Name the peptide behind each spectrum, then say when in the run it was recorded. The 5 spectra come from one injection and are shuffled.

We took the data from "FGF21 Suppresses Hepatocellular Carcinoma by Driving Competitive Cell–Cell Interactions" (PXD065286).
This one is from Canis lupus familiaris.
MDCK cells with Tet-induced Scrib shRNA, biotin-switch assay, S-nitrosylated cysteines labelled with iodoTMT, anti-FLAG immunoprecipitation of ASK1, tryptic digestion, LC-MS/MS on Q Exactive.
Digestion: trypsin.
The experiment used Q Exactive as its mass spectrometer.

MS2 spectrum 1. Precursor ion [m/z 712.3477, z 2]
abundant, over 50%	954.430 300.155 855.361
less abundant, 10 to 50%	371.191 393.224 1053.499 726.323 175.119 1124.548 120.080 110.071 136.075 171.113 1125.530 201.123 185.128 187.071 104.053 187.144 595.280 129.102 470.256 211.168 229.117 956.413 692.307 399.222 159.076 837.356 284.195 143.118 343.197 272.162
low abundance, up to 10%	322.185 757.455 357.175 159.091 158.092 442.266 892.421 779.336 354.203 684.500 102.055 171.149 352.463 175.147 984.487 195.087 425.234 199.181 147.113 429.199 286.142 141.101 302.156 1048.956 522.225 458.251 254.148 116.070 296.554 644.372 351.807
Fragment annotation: {"175.119": "y1", "322.185": "y2", "393.224": "y3", "595.280": "y5", "726.323": "y6", "855.361": "y7", "954.430": "y8", "1053.499": "y9", "1124.548": "y10", "187.071": "b2", "300.155": "b3", "371.191": "b4", "470.256": "b5", "158.092": "y1-NH3", "837.356": "y7-H2O", "159.076": "a2", "272.162": "a3", "343.197": "a4", "442.266": "a5", "143.118": "int(AV-CO)", "171.113": "int(AV)", "185.128": "int(IA)", "201.123": "int(DI-CO)", "229.117": "int(DI)", "284.195": "int(IAV)", "399.222": "int(DIAV)", "102.055": "immonium E", "104.053": "immonium M", "120.080": "immonium F"}
Likeliest peptide: ADIAVVEMSDAFR
ID confidence: 0.99
Eluted at 56.1 min

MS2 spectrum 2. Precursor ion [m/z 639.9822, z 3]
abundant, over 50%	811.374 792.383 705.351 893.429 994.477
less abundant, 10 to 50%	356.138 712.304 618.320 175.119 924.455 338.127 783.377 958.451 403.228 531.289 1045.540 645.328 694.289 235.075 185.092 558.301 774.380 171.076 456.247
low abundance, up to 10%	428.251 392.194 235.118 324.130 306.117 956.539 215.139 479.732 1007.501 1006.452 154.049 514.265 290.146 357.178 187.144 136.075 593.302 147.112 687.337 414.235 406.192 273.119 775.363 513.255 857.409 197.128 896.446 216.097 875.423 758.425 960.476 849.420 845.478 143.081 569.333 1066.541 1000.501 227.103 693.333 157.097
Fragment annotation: {"175.119": "y1", "290.146": "y2", "403.228": "y3", "531.289": "y4", "618.320": "y5", "705.351": "y6", "792.383": "y7", "893.429": "y8", "994.477": "y9", "356.138": "b3", "227.103": "b4^2+", "712.304": "b7", "811.374": "b8", "406.192": "b8^2+", "924.455": "b9", "513.255": "b10^2+", "273.119": "y2-NH3", "514.265": "y4-NH3", "687.337": "y6-H2O", "774.380": "y7-H2O", "775.363": "y7-NH3", "875.423": "y8-H2O", "338.127": "b3-H2O", "694.289": "b7-H2O", "1007.501": "b10-H2O", "783.377": "a8", "157.097": "int(GV)", "187.144": "int(IT-CO)", "197.128": "int(IT-H2O)", "215.139": "int(IT)", "216.097": "int(SQ)", "235.118": "int(HP)", "357.178": "int(QLD)", "456.247": "int(PTTGV)"}
Likeliest peptide: SMHPTTGVITTSSSQLDR
ID confidence: 0.99
Eluted at 25.8 min

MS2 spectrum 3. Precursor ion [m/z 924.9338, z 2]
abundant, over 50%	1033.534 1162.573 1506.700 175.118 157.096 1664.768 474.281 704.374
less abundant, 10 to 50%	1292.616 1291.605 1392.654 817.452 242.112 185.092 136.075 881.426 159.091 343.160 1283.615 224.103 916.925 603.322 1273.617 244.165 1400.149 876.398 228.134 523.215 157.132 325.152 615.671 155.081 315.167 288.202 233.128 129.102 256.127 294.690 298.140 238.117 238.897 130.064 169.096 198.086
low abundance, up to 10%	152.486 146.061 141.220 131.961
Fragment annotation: {"175.118": "y1", "288.202": "y2", "474.281": "y3", "603.322": "y4", "704.374": "y5", "817.452": "y6", "1033.534": "y8", "1162.573": "y9", "1291.605": "y10", "1392.654": "y11", "1506.700": "y12", "1664.768": "y14", "881.426": "y15^2+", "185.092": "b2", "242.112": "b3", "343.160": "b4", "224.103": "b3-H2O", "325.152": "b4-H2O", "157.096": "a2", "315.167": "a4", "155.081": "int(PG)", "238.117": "int(PGT-H2O)", "256.127": "int(PGT)", "159.091": "immonium W", "1292.616": "y10 iso1"}
Likeliest peptide: SPGTNTEESELTEWLR
ID confidence: 0.99
Eluted at 61.1 min

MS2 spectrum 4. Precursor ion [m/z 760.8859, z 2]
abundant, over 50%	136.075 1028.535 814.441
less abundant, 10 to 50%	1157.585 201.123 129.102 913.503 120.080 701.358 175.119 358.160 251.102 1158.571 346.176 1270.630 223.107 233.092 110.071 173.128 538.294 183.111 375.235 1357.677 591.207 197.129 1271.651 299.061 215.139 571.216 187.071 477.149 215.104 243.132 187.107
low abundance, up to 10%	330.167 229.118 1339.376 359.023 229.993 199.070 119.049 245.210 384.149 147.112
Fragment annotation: {"175.119": "y1", "375.235": "y3", "538.294": "y4", "701.358": "y5", "814.441": "y6", "913.503": "y7", "1028.535": "y8", "1157.585": "y9", "1357.677": "y11", "251.102": "b2", "233.092": "b2-H2O", "346.176": "b3-H2O", "223.107": "a2", "173.128": "int(SL-CO)", "183.111": "int(SL-H2O)", "187.107": "int(DV-CO)", "201.123": "int(SL)", "215.104": "int(DV)", "215.139": "int(LE-CO)", "243.132": "int(LE)", "330.167": "int(SLE)", "358.160": "int(LED)", "136.075": "immonium Y"}
Likeliest peptide: YSLEDVLYYVTR
ID confidence: 0.99
Eluted at 82.2 min

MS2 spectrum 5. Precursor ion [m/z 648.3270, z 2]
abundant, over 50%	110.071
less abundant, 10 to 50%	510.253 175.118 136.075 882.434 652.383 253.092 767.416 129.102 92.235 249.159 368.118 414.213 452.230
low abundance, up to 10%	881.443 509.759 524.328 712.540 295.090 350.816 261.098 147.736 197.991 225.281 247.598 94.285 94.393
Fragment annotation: {"175.118": "y1", "524.328": "y4", "652.383": "y5", "767.416": "y6", "882.434": "y7", "510.253": "y8^2+", "414.213": "b3", "249.159": "a2", "253.092": "int(HD)", "368.118": "int(HDN[Deamidated])", "110.071": "immonium H", "136.075": "immonium Y"}
Likeliest peptide: YLHDN[Deamidated]QIVHR
ID confidence: 0.90
Other contenders: YLHDNQ[Deamidated]IVHR [0.10]
Eluted at 13.7 min